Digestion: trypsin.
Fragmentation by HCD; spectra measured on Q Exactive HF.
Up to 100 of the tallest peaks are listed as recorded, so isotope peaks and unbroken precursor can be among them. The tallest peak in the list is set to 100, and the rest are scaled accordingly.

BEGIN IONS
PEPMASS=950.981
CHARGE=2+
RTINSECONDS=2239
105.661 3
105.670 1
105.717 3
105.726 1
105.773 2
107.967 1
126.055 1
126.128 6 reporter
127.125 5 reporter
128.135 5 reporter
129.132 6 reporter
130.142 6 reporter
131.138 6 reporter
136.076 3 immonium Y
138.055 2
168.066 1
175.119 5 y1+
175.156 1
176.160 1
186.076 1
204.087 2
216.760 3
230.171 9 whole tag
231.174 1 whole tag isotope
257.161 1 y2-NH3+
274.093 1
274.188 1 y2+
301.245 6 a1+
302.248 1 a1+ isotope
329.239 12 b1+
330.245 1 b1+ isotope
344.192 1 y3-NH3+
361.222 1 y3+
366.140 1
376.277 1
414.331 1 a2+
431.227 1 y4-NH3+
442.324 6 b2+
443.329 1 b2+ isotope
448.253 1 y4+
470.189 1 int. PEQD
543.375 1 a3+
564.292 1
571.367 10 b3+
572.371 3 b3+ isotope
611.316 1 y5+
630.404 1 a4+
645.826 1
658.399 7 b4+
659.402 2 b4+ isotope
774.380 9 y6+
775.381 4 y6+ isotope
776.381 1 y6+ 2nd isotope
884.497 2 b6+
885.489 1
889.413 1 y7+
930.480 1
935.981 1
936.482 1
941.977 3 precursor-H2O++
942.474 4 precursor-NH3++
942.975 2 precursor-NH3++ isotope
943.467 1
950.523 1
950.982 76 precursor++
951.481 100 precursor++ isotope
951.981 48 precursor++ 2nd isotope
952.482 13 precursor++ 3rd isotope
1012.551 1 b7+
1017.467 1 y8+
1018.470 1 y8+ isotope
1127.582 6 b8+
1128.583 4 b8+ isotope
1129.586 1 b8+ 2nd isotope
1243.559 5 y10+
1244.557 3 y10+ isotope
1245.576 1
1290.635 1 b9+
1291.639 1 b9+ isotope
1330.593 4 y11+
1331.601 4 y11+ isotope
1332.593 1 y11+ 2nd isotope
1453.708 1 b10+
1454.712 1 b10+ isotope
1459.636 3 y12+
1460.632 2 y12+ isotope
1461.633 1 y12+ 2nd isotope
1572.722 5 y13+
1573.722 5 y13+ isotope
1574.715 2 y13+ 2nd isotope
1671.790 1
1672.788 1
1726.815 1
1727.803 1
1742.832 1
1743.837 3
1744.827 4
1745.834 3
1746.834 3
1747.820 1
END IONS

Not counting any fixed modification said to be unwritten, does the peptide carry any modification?
Modified: yes (a TMT 6/10/11-plex tag on the N-terminus).

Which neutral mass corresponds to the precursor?
Evaluating 2 × (m/z − 1.00728) gives 1899.947 Da.

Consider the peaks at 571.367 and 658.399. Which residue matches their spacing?
A gap of 87.032 fits serine (S), residue mass 87.032.

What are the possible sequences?
[TMT6plex]-VLESPEQDYYSSVR
Confidence: 0.99
Close rivals: nothing close

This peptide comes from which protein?
RNA-binding protein 45 (Rbm45, Q8CFD1), residues 196 to 209.